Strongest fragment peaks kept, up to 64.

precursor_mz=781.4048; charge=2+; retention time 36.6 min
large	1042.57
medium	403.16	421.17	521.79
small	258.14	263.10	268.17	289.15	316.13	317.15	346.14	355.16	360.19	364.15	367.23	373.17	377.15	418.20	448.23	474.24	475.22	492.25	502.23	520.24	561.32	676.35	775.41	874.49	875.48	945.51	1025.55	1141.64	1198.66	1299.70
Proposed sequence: DFTGVPAVVDLAAMR
Conf.: confident
PTMs: none
Molecular formula: C69H112N18O21S
Mass error: -1.3 ppm
Backbone bonds with an ion: 10 of 14
Organism: Myxococcus xanthus
Measured neutral mass: 1560.795 Da
Assignments:
1042.57: y10
403.16: b4-H2O
421.17: b4
521.79: y10 2+
492.25: a5
520.24: b5
263.10: b2
775.41: y7
1198.66: y12
561.32: y5
874.49: y8
364.15: b3
346.14: b3-H2O
502.23: b5-H2O
945.51: y9
676.35: y6
268.17: int(VPA)
258.14: int(TGV)
1141.64: y11
1299.70: y13
448.23: y4
1025.55: y10-NH3
367.23: int(VPAV)

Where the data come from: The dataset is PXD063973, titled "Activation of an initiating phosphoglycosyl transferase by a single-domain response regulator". Material from Myxococcus xanthus DK 1622 was analysed. Sample conditions: strain: DK1622 background; material: cells. The peptides come from proteins digested with trypsin. The mass spectrometer used was Orbitrap Exploris 480, with HCD as the fragmentation method.